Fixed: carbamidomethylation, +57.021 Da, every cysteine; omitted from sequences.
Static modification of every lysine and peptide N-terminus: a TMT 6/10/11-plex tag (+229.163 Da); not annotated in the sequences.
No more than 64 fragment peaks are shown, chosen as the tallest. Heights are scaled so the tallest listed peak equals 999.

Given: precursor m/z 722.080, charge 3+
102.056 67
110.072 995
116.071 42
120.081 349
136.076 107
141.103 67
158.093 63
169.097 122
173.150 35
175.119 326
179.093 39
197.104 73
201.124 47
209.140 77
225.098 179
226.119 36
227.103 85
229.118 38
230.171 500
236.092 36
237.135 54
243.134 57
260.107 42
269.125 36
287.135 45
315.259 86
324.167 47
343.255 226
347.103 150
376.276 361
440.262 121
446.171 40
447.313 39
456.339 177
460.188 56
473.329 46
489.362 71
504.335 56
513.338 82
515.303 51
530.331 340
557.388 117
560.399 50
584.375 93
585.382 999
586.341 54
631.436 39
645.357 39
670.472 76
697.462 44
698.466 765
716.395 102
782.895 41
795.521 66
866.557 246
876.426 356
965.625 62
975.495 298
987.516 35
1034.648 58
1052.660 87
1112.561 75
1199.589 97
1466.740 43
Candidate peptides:
#1 LLEIPAVSHVCADLLER: 0.90
PTMs: only the fixed ones
Monoisotopic mass: 2163.1925 Da
Intensity explained: 79%
Bond coverage: 14 of 16
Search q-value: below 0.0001
Protein match: Zinc finger and BTB domain-containing protein 7A (Zbtb7a, O88939)
Protein's organism: Mus musculus
Measured neutral mass: 2163.218 Da
Residues whose order the peaks leave open: L14-E16
Interpreted peaks: y(1) at 175.12; y(4) at 530.33; y(5) at 645.36; y(6) at 716.40; y(7) at 876.43; y(8) at 975.50; y(9) at 1112.56; y(10) at 1199.59; y(13) at 1466.74; b(1) at 343.26; b(2) at 456.34; b(3) at 585.38; b(4) at 698.47; b(5) at 795.52; b(6) at 866.56; b(7) at 965.63; b(8) at 1052.66; y(1)-NH3 at 158.09; y(2)-NH3 at 287.14; b(8)-H2O at 1034.65; a(1) at 315.26; a(3) at 557.39; a(4) at 670.47; int(PA-CO) at 141.10; int(PA) at 169.10; int(SH-CO) at 197.10; int(DL-CO) at 201.12; int(HV-CO) at 209.14; int(SH) at 225.10; int(DL) at 229.12; int(HV) at 237.14; int(LE) at 243.13; int(VC) at 260.11; int(VSH) at 324.17; int(CAD) at 347.10; int(VCAD) at 446.17; int(CADL) at 460.19; Imm-E at 102.06; Imm-H at 110.07; cleaved tag at 230.17

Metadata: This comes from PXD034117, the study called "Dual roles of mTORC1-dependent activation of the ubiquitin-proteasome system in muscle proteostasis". Derived from Mus musculus. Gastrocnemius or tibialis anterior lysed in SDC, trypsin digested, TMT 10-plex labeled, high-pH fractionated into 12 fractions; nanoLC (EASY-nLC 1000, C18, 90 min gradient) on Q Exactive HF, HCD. Recorded for this sample: material: skeletal muscle. Proteins were subjected to digestion with trypsin. Analysis was carried out on Q Exactive HF.